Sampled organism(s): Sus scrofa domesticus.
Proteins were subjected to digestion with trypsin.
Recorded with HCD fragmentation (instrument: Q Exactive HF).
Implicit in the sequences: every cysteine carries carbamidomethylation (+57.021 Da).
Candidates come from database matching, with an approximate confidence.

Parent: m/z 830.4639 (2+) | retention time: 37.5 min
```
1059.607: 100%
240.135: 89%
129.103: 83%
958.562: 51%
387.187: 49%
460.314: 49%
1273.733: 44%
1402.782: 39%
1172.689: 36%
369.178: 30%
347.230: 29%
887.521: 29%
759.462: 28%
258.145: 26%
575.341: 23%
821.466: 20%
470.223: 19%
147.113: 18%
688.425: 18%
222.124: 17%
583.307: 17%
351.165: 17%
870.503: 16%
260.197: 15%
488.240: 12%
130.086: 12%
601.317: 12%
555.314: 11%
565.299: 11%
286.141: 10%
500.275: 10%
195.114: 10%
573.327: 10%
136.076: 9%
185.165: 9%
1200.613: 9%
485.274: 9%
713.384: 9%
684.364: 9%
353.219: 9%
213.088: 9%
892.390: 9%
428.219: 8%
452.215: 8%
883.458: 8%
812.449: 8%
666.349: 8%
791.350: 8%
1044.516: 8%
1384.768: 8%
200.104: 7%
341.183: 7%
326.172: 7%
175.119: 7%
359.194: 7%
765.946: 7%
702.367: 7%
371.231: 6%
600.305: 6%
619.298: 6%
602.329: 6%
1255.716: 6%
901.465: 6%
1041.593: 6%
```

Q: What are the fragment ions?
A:
  147.113 y1 +K
  260.197 y2 +L
  347.230 y3 +S
  460.314 y4 +L
  575.341 y5 +D
  688.425 y6 +L
  759.462 y7 +A
  887.521 y8 +Q
  958.562 y9 +A
  1059.607 y10 +T
  1172.689 y11 +L
  1273.733 y12 +T
  1402.782 y13 +E
  765.946 y14^2+ +K
  258.145 b2 +EK
  387.187 b3 +E
  488.240 b4 +T
  601.317 b5 +L
  702.367 b6 +T
  901.465 b8 +AQ
  1200.613 b11 +ALD
  129.103 y1-18
  130.086 y1-17
  371.231 y7-18^2+
  870.503 y8-17
  1041.593 y10-18
  1384.768 y13-18
  240.135 b2-18
  369.178 b3-18
  470.223 b4-18
  583.307 b5-18
  684.364 b6-18
  883.458 b8-18
  359.194 a3
  573.327 a5
  200.104 internal AQ

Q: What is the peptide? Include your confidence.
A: EKETLTAQALDLSLK
Match probability: 99%
Alternative assignments: none close